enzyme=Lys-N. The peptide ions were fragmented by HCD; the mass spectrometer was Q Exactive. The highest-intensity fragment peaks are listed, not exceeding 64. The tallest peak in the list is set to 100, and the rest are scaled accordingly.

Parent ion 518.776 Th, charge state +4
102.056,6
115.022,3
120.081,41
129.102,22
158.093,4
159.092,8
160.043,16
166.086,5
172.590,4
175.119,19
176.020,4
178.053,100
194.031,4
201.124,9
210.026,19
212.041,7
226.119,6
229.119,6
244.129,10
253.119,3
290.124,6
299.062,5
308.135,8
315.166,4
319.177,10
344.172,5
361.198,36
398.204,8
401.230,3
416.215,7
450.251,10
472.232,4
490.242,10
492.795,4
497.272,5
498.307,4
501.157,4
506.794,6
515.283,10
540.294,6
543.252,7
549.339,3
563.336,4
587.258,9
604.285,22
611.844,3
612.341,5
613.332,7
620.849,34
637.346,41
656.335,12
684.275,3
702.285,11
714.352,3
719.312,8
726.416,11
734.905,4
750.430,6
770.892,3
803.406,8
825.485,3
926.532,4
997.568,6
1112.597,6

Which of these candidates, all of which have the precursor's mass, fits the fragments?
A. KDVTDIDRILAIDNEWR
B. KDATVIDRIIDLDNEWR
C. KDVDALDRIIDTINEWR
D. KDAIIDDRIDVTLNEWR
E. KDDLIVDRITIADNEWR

B; KDATVIDRIIDLDNEWR.

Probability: 99%
Peak annotations: 175.119 y1, 361.198 y2, 490.242 y3, 604.285 y4, 719.312 y5, 244.129 b2, 315.166 b3, 416.215 b4, 515.283 b5, 450.251 b8²⁺, 506.794 b9²⁺, 563.336 b10²⁺, 620.849 b11²⁺, 734.905 b13²⁺, 158.093 y1-NH3, 344.172 y2-NH3, 172.590 y2-NH3²⁺, 472.232 y3-H2O, 587.258 y4-NH3, 702.285 y5-NH3, 714.352 y11-NH3²⁺, 770.892 y12-NH3²⁺, 226.119 b2-H2O, 398.204 b4-H2O, 497.272 b5-H2O, 611.844 b11-H2O²⁺, 612.341 b11-NH3²⁺, 201.124 int(TV), 229.119 int(ID), 498.307 int(IDRI), 102.056 immonium E, 159.092 immonium W